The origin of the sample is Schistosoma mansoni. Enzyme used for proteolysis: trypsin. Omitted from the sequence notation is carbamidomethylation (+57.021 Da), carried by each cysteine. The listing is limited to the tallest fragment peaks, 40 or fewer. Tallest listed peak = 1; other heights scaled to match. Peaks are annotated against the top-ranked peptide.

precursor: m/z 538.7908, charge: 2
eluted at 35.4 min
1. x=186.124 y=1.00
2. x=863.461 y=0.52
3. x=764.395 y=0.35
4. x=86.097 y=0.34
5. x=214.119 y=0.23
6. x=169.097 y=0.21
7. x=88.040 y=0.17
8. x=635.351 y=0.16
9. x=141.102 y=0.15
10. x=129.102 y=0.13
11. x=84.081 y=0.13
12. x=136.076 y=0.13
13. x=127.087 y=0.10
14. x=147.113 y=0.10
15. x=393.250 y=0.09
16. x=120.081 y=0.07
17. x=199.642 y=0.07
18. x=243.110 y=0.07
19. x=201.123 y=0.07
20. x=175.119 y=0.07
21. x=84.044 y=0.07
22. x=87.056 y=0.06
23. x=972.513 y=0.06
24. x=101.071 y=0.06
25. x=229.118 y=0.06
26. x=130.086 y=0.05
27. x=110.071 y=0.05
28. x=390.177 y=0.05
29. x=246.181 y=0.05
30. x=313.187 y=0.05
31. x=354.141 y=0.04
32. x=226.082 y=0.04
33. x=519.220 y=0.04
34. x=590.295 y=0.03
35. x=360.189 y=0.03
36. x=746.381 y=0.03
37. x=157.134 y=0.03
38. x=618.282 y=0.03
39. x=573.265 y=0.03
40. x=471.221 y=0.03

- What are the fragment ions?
  186.12 -> a2, 863.46 -> y7, 764.40 -> y6, 214.12 -> b2, 635.35 -> y5, 129.10 -> y1-H2O, 84.08 -> imm. K-NH3, 147.11 -> y1, 393.25 -> y3, 120.08 -> imm. F, 243.11 -> internal NQ, 201.12 -> internal VE-CO, 84.04 -> imm. E-H2O, 87.06 -> a1, 101.07 -> imm. Q, 229.12 -> internal VE, 130.09 -> y1-NH3, 390.18 -> internal NQF, 246.18 -> y2, 313.19 -> b3, 519.22 -> internal ENQF, 746.38 -> y6-H2O, 471.22 -> internal VENQ

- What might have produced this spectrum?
  1. NVVENQFVK (prob. 0.99)